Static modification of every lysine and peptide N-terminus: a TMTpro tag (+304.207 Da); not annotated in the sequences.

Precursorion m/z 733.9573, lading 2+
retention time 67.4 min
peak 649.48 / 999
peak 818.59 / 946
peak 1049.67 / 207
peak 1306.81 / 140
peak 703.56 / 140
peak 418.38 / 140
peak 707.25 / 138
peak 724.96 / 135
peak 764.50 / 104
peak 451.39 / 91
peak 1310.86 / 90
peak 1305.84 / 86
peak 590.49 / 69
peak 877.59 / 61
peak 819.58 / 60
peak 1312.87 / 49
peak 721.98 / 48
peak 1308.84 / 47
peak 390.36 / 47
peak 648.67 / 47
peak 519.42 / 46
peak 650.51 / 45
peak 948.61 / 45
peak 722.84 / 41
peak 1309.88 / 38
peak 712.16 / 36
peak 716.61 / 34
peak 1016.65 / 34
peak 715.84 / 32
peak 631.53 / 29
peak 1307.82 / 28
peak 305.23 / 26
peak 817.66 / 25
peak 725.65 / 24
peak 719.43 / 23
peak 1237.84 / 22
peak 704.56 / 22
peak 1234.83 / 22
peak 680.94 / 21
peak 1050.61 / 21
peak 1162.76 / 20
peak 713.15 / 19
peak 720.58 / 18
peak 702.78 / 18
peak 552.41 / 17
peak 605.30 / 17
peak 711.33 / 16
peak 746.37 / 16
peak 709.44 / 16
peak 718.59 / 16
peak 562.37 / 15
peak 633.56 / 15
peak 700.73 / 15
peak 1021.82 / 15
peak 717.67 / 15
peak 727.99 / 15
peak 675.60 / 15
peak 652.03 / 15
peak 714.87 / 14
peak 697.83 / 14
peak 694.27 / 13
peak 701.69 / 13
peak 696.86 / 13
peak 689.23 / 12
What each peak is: 649.48 -> y3, 818.59 -> b5, 1049.67 -> y7, 703.56 -> b4, 418.38 -> b1, 724.96 -> p-H2O^2, 764.50 -> y4, 451.39 -> y1, 590.49 -> b3, 877.59 -> y5, 819.58 -> b5 M+1, 390.36 -> a1, 519.42 -> b2, 650.51 -> y3 M+1, 948.61 -> y6, 1016.65 -> b7, 631.53 -> y3-H2O, 704.56 -> b4 M+1, 1050.61 -> y7 M+1, 552.41 -> y2
Sequence: ITALDPTK (confidence 99%)
Modifications: only the fixed ones
Monoisotopic mass: 1465.9001 Da
Precursor mass error: -0.1 ppm
Intensity explained: 70%
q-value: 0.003
Neutral mass: 1465.900 Da
Stretches of unproven order: none

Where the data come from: The sample material stems from Drosophila melanogaster. Streptavidin pull-down of biotinylated proteins from larval brains, on-bead LysC/trypsin digestion, TMTpro labelling, high-pH reversed-phase fractionation; nanoLC C18 on Orbitrap Fusion Lumos, data-dependent SPS-MS3 reporter quantitation. Recorded for this sample: material: larval brain; extract: streptavidin pull-down of biotinylated proteins. Protein digestion was performed with trypsin. Which instrument and fragmentation? Orbitrap Fusion Lumos and CID. Low-resolution MS/MS; allow 0.5 m/z on fragment masses.